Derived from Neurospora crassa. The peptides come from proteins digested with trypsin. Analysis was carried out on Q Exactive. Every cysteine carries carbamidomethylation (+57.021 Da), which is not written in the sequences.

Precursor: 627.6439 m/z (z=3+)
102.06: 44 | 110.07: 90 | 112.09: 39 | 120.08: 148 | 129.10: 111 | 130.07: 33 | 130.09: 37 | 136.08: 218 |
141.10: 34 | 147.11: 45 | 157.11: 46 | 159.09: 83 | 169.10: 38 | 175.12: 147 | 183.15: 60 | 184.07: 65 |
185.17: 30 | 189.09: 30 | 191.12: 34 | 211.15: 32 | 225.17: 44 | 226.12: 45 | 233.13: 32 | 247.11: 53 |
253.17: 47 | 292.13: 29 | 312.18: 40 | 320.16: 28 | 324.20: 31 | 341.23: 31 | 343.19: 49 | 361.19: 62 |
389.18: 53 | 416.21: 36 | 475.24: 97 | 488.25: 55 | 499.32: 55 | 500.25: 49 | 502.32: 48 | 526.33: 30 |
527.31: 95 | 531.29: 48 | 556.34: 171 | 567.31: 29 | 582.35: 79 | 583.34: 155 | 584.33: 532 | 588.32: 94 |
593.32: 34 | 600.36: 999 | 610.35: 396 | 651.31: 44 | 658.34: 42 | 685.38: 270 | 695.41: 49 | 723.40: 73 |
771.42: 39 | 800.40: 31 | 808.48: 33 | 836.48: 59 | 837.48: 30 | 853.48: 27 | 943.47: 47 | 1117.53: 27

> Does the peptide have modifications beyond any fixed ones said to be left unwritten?
No, there is none to report.

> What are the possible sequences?
YPAGYVLTTDDPLYHR
Confidence: confident, 99%

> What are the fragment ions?
ion	m/z
Imm-H	110.07
Imm-R-NH3	112.09
Imm-Y	136.08
y1-H2O	157.11
y1	175.12
PAG internal	226.12
a2	233.13
AGY internal	292.13
y2	312.18
GYV internal	320.16
y5^2	343.19
a4	361.19
b4	389.18
y3	475.24
PAGYV internal	488.25
y4	588.32
b6	651.31
y5	685.38
y9	1117.53

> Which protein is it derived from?
Proteasome activator subunit 4 (NCU05620, V5IN29), residues 962 to 977.

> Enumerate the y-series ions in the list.
y1, y2, y3, y4, y5 and y9.